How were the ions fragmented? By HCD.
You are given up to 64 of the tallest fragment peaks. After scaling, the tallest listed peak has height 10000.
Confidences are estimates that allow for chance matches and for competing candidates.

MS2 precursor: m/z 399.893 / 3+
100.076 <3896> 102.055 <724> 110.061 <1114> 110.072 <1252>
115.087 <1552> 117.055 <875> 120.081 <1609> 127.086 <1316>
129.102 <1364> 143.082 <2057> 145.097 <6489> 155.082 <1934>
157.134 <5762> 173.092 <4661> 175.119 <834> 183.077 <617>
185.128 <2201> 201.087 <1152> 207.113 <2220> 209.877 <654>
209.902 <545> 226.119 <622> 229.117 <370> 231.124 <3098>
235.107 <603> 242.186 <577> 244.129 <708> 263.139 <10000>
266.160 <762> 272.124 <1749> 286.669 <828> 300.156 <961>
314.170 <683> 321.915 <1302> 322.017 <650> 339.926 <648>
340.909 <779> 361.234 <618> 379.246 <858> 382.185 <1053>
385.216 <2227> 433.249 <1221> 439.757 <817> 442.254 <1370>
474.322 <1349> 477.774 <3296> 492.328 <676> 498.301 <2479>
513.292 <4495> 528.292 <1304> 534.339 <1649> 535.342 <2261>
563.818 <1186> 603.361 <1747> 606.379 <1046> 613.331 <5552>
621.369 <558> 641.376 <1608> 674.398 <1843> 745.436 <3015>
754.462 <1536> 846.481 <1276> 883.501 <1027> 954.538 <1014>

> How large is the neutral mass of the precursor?
The neutral mass is 1196.657 Da, from (m/z − 1.00728) × 3.

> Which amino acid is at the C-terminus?
F, phenylalanine.

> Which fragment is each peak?
263.139: y2
528.292: y4
641.376: y5
754.462: y6
883.501: y7
442.254: y7 2+
954.538: y8
477.774: y8 2+
513.292: y9 2+
563.818: y10 2+
173.092: b2
244.129: b3
382.185: y3-H2O
433.249: y7-H2O 2+
155.082: b2-H2O
226.119: b3-H2O
145.097: a2
272.124: internal AAE
314.170: internal AEL
379.246: internal LKH
492.328: internal LLKH
102.055: Imm-E
110.072: Imm-H
120.081: Imm-F

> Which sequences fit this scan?
ATAAELLKHPF (99%)

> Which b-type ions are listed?
b2 and b3.

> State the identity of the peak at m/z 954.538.
Ion: y8. m/z: 954.538. Corresponds to the last 8 residues (AELLKHPF), charge 1+.